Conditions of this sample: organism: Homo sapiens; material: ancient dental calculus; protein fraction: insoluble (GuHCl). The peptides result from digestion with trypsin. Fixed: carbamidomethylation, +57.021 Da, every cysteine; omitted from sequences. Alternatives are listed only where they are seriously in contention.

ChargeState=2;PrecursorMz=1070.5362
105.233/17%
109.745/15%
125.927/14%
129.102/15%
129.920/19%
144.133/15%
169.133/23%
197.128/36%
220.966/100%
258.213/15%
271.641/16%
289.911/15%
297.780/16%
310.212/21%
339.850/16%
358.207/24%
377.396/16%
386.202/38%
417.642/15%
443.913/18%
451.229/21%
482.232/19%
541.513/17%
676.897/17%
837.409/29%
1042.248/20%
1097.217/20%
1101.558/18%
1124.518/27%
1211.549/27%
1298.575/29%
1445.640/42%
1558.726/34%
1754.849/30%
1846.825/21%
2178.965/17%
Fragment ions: 451.229 [y3 +FER]; 837.409 [y7]; 1124.518 [y10 +TGE]; 1211.549 [y11 +S]; 1298.575 [y12 +S]; 1445.640 [y13 +F]; 1558.726 [y14 +L]; 1754.849 [y16 +PV]; 386.202 [b5]; 129.102 [a2]; 358.207 [a5]; 310.212 [int PVL]
Peptide candidates:
- GVTGAPVLFSSTGEGLTDFER (90%)
Chemical formula: C94H146N24O33 | Monoisotopic mass: 2139.0484 Da | Mass error: +4.4 ppm | Matched intensity: 39% | Backbone bonds with an ion: 8 of 20 | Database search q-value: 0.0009 | Observed mass: 2139.058 Da